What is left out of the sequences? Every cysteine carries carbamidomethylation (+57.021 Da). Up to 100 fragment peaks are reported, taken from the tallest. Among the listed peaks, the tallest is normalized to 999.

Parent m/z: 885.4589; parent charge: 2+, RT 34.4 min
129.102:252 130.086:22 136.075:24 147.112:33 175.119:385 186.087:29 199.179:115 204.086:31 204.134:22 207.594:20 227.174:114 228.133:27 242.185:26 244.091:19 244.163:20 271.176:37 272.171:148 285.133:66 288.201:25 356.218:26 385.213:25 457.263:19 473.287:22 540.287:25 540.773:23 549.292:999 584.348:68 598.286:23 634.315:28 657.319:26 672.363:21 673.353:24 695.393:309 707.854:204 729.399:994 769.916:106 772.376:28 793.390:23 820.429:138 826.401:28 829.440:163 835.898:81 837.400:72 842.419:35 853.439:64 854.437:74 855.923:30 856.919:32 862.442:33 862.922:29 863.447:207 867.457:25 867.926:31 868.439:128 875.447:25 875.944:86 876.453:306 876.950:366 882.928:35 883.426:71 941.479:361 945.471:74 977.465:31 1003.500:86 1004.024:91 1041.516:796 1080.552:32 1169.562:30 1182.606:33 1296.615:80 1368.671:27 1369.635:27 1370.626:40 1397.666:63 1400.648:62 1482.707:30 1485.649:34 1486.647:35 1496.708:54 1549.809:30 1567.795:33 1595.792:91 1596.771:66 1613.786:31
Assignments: 175.119 [y1], 288.201 [y2], 473.287 [y4], 729.399 [y7], 941.479 [y9], 549.292 [y10 2+], 657.319 [y12 2+], 707.854 [y13 2+], 772.376 [y14 2+], 227.174 [b2], 356.218 [b3], 457.263 [b4], 829.440 [b7], 1041.516 [b9], 1169.562 [b11], 1368.671 [b13], 1482.707 [b14], 1595.792 [b15], 271.176 [y2-NH3], 385.213 [y3-NH3], 826.401 [y8-H2O], 540.287 [y10-H2O 2+], 598.286 [y11-NH3 2+], 1296.615 [y12-NH3], 1397.666 [y13-NH3], 540.773 [b10-H2O 2+], 199.179 [a2], 1567.795 [a15], 876.453 [p-H2O 2+], 876.950 [p-NH3 2+], 186.087 [internal-AN], 228.133 [internal-NL], 244.091 [internal-DGA]
Putative peptide: LLETTDRPDGAQANLR (0.99)
Monoisotopic mass: 1768.9068 Da; Mass error: -2.0 ppm; Explained intensity: 64%; Bonds covered: 11 of 15; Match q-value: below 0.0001

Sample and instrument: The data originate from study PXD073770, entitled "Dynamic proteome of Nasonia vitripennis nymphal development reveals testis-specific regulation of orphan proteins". The sample derives from Nasonia vitripennis. Protease: trypsin. These spectra were measured on Q Exactive HF.